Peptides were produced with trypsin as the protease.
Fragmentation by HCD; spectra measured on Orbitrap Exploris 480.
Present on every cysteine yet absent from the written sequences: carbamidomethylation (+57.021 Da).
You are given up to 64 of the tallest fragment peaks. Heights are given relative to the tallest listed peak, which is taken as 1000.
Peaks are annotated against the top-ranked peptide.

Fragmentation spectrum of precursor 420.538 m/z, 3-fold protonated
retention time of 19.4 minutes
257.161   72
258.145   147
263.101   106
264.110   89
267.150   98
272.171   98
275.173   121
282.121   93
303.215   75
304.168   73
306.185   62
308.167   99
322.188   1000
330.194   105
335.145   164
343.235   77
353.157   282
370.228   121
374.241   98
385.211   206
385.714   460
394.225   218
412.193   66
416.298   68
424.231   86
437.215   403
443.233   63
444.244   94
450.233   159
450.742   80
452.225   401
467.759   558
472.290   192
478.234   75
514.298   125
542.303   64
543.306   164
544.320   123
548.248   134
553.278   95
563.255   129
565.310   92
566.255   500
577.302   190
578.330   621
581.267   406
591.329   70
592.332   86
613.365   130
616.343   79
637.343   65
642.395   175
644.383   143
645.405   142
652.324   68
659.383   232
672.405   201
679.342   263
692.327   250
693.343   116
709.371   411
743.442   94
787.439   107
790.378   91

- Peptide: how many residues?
  Length: 11 residues.

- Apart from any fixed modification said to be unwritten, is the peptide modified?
  None to report.

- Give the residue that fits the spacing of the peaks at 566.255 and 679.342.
  The distance between the peaks is 113.087, which fits the residue mass of leucine or isoleucine (L/I), 113.084.

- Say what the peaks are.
  322.188 [y2 +FR], 437.215 [y3 +D], 566.255 [y4 +E], 679.342 [y5 +L], 282.121 [b3 +GHS], 353.157 [b4 +A], 452.225 [b5 +V], 581.267 [b6 +E], 548.248 [y4-H2O], 790.378 [y6-H2O], 264.110 [b3-H2O], 335.145 [b4-H2O], 563.255 [b6-H2O], 424.231 [a5], 258.145 [SAV internal]

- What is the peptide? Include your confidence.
  1. GHSAVELEDFR	99%

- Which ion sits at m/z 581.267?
  The ion b6 accounts for m/z 581.267: the first 6 residues (GHSAVE), charge 1+.